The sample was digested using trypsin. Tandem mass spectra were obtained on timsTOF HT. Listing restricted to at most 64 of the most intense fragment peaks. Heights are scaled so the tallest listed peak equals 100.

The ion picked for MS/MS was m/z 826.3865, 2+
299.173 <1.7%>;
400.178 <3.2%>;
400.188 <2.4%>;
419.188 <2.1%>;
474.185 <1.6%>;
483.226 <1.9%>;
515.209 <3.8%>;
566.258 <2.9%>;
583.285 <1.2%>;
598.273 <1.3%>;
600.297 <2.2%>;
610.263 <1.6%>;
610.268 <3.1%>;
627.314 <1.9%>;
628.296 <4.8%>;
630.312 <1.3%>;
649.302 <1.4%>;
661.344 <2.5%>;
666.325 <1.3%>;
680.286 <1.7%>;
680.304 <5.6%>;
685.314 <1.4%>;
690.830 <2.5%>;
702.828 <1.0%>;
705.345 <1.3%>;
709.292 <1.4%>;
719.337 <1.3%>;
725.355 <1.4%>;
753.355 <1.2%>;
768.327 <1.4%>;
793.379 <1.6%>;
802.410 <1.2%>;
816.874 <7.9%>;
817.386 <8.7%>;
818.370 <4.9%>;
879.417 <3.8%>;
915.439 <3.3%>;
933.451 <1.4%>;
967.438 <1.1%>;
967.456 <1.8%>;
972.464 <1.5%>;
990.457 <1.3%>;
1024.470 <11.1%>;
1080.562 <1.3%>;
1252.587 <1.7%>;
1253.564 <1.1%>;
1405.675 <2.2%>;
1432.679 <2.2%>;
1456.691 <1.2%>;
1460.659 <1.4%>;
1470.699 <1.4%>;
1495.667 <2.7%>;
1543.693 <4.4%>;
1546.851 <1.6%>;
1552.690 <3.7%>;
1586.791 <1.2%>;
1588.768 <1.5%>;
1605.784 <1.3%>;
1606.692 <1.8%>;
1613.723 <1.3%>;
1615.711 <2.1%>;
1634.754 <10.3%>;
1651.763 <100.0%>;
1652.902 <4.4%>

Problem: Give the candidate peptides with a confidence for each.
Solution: VGDQN[Deamidated]LGSSLNFEDR
Chance of being right: 0.99

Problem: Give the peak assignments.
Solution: 400.178 [b4] | 419.188 [y3] | 515.209 [b5] | 566.258 [y4] | 600.297 [a6] | 628.296 [b6] | 680.304 [y5] | 685.314 [b7] | 690.830 [y12++] | 768.327 [y14-NH3++] | 793.379 [y6] | 817.386 [prec-H2O++] | 967.456 [y8] | 972.464 [b10] | 1024.470 [y9] | 1252.587 [y11] | 1495.667 [y13] | 1552.690 [y14] | 1651.763 [prec]